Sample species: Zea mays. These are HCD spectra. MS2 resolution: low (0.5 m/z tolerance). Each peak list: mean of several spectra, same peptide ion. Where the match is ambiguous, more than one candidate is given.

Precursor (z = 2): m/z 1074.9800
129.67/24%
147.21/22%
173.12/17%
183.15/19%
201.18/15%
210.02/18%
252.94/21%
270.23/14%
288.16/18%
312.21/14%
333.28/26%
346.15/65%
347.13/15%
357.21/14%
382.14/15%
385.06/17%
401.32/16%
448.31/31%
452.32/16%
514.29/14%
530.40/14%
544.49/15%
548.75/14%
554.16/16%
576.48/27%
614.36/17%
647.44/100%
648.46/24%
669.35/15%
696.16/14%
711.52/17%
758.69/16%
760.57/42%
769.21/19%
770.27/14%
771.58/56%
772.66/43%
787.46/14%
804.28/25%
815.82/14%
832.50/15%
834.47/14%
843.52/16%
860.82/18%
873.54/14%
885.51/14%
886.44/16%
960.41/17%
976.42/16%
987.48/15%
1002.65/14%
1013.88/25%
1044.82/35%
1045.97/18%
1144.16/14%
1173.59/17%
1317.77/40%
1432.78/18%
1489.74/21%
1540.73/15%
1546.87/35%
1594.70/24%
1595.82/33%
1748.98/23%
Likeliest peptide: LSEASDGGDGSEGNLLAQDGEK, 99%
Modifications: none; Calculated monoisotopic mass: 2147.9455 Da; Bond coverage: 15 of 21
Fragment assignments: [(147.21, "y(1)+"), (333.28, "y(3)+"), (448.31, "y(4)+"), (576.48, "y(5)+"), (647.44, "y(6)+"), (760.57, "y(7)+"), (873.54, "y(8)+"), (1044.82, "y(10)+"), (1173.59, "y(11)+"), (1317.77, "y(13)+"), (1432.78, "y(14)+"), (1489.74, "y(15)+"), (1546.87, "y(16)+"), (1748.98, "y(18)+"), (201.18, "b(2)+"), (401.32, "b(4)+"), (832.50, "b(9)+"), (976.42, "b(11)+"), (312.21, "b(3)-H2O+"), (173.12, "a(2)+"), (648.46, "y(6)+ iso1"), (1045.97, "y(10)+ iso1")]